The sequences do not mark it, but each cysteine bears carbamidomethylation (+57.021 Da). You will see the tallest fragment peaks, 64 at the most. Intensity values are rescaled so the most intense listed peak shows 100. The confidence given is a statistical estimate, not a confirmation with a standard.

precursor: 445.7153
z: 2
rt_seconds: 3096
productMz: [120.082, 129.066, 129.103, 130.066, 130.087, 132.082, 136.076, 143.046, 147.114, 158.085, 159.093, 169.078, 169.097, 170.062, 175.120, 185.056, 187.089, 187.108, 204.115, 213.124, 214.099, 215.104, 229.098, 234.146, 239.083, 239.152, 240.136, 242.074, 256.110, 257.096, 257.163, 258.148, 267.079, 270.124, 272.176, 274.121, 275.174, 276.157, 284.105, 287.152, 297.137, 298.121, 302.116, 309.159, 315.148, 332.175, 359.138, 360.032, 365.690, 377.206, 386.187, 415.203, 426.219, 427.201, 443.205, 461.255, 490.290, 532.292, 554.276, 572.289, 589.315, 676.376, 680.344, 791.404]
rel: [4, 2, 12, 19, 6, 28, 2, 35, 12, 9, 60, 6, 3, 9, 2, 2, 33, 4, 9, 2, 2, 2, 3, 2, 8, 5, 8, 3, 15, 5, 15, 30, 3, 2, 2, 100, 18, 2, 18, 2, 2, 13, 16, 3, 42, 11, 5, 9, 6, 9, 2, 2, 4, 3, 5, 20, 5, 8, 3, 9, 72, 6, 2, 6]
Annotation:
* 129.066 = internal-GA
* 129.103 = y1-H2O+
* 130.087 = y1-NH3+
* 147.114 = y1+
* 159.093 = imm(W)
* 257.163 = y2-H2O+
* 258.148 = y2-NH3+
* 274.121 = a2+
* 275.174 = y2+
* 284.105 = b2-H2O+
* 287.152 = internal-WQ-CO
* 302.116 = b2+
* 315.148 = internal-WQ
* 359.138 = b3+
* 386.187 = internal-AWQ
* 443.205 = internal-GAWQ
* 461.255 = y3+
* 532.292 = y4+
* 572.289 = y5-NH3+
* 589.315 = y5+
Top hit: DWGAWQK
P(correct): 99%
Other contenders: none found
Chemical formula: C42H55N11O11
Monoisotopic mass: 889.4083 Da
Cleavages seen: 5 of 6
Taxon: Homo sapiens
Cleavage: one end was not made by the enzyme

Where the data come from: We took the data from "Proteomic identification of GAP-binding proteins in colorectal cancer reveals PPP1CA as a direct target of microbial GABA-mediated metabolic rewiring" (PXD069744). Material from Homo sapiens was analysed. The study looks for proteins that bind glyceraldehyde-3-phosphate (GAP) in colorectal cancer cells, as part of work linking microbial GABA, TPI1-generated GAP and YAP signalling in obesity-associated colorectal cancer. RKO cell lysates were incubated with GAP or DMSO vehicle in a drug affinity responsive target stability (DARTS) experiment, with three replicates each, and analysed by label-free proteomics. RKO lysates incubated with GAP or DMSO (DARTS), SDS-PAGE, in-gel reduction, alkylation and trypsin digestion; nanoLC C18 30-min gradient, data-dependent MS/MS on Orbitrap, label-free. Sample conditions: strain: RKO; material: cell lysate; health: colorectal cancer; treatment: glyceraldehyde 3-phosphate. Digest: trypsin. Fragment spectra were generated by HCD and measured on Orbitrap Fusion Lumos.